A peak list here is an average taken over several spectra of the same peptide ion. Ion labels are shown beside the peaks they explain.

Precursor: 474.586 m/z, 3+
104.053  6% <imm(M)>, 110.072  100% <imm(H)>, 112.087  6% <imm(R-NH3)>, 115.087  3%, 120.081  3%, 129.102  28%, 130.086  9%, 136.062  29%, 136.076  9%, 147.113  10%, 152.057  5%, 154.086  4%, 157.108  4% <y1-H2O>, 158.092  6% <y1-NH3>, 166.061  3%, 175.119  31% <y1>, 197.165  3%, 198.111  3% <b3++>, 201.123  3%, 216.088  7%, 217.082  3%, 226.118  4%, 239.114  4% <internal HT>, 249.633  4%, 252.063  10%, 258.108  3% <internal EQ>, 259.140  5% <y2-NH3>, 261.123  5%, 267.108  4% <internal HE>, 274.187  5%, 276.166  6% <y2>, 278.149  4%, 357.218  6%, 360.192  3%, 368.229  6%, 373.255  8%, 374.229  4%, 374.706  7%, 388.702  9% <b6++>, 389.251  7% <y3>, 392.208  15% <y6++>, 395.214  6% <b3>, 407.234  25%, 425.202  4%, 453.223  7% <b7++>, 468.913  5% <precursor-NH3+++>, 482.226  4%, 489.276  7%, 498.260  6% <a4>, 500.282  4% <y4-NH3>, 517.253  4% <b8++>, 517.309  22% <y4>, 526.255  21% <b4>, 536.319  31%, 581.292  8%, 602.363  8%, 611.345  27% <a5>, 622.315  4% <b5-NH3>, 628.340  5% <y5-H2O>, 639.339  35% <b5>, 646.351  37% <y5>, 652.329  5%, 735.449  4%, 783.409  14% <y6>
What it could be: {"RHTMIHEQITR": "99%"}
Theoretical neutral mass: 1420.7358 Da
Matched intensity: 59%
Bonds covered: 8 of 10
Protein: Citrate synthase (gltA, P0ABH7)
Protein's organism: Escherichia coli
Order not shown by the fragments: R1-T3

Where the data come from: Sample from Escherichia coli. Dissociation method: HCD.